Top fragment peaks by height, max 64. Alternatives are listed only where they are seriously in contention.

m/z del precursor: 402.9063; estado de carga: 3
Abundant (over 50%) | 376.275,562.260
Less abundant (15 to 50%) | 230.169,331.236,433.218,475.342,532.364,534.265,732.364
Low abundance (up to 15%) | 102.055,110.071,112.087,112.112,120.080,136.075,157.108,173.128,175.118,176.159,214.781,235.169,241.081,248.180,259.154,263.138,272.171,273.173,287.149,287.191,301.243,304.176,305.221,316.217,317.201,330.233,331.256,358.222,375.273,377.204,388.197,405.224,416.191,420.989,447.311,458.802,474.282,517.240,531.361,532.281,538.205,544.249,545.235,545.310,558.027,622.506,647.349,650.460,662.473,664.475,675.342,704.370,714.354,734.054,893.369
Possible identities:
* RFEELGVK[+229.1629] (99%)
Theoretical neutral mass: 1205.6971 Da | Matched intensity: 68% | Bond coverage: 6 of 7 | From protein: Lactoylglutathione lyase (GLO1, A0ABI7ZTF7) | Protein's organism: Felis catus | Precursor neutral mass: 1205.697 Da
Annotated peaks:
| m/z | ion |
|---|---|
| 102.06 | imm. E |
| 112.09 | imm. R-17 |
| 120.08 | imm. F |
| 230.17 | tag ion |
| 287.15 | b2-17 |
| 304.18 | b2 |
| 376.28 | y1 |
| 405.22 | a3 |
| 416.19 | b3-17 |
| 433.22 | b3 |
| 475.34 | y2 |
| 532.36 | y3 |
| 534.27 | a4 |
| 544.25 | b4-18 |
| 545.24 | b4-17 |
| 562.26 | b4 |
| 647.35 | a5 |
| 675.34 | b5 |
| 704.37 | a6 |
| 714.35 | b6-18 |
| 732.36 | b6 |

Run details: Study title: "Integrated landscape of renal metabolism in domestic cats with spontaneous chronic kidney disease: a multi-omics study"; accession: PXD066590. Source species: Felis catus. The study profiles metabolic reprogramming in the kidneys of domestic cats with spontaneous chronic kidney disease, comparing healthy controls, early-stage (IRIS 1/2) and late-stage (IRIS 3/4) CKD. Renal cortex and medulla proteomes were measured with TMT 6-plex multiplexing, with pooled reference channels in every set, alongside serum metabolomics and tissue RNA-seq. Experimental condition: material: kidney cortex. Proteins were digested with trypsin. Instrument: Orbitrap Fusion Lumos.